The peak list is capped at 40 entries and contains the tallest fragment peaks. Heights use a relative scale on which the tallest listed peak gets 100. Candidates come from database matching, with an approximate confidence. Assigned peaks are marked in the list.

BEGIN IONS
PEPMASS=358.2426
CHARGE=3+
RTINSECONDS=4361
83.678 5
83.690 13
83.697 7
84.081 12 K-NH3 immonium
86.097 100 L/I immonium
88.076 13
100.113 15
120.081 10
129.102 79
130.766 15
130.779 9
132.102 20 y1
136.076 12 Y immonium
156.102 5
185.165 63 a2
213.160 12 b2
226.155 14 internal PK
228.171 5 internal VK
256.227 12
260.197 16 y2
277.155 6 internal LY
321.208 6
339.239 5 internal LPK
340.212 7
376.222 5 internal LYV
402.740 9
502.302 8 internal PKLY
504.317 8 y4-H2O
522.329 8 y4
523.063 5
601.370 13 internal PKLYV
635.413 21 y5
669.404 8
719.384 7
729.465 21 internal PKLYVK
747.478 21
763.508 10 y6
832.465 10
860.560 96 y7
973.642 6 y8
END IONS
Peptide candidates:
* VLPKLYVKL	98%
Formula: C54H93N11O11
Calculated monoisotopic mass: 1071.7056 Da
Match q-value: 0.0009
Stretches of unproven order: Y6-V7

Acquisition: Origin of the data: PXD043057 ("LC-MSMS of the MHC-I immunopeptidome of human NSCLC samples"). The sample comes from Homo sapiens. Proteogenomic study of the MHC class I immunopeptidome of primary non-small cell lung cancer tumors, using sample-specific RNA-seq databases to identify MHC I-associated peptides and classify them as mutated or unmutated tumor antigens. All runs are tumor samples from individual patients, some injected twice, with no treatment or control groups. Recorded for this sample: material: lung tumor tissue; clinical group: non-small cell lung carcinoma; extract: MHC class I immunoprecipitation (W6/32), eluted peptides. No enzymatic digestion preceded the measurement of these peptides. Data acquired on orbitrap.